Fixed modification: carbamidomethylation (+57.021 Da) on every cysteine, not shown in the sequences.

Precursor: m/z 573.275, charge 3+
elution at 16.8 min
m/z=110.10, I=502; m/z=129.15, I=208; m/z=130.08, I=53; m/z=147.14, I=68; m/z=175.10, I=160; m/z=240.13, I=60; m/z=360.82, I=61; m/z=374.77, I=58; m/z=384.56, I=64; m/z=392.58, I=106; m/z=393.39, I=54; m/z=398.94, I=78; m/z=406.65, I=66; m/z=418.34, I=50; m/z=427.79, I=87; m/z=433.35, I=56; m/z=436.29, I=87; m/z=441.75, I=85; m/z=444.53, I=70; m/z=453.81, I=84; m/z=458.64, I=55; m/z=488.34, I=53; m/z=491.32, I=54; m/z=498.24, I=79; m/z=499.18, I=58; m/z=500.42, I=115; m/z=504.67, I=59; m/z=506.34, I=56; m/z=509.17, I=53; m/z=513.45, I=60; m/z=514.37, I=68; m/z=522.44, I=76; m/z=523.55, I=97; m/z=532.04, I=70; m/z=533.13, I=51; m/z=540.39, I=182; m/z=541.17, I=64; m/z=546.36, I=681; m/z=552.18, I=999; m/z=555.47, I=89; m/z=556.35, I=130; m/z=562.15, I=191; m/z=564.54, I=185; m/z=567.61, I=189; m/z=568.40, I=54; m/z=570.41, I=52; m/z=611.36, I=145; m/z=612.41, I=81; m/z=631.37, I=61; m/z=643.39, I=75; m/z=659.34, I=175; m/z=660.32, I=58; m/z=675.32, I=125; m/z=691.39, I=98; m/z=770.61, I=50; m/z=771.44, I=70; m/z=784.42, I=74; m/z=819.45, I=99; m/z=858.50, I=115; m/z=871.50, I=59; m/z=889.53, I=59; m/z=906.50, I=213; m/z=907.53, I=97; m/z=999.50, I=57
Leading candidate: RM[Oxidation]EELHSQEMQKR
Probability correct: 0.99
Formula: C68H116N24O24S2 | Calculated monoisotopic mass: 1716.8036 Da | Measured neutral mass: 1716.803 Da
Identified fragments: 110.10 (immonium H); 129.15 (a1); 175.10 (y1); 406.65 (b6 2+); 453.81 (y7 2+); 514.37 (b8 2+); 522.44 (y8 2+); 562.15 (b4); 567.61 (precursor-H2O 3+); 643.39 (y10 2+); 675.32 (b5); 691.39 (y5); 819.45 (y6); 906.50 (y7); 907.53 (y7 13C)

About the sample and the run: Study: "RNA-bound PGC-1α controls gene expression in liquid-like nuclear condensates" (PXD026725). Sampled organism(s): Mus musculus. The proteins underwent trypsin digestion. MS2 resolution: low (0.5 m/z tolerance).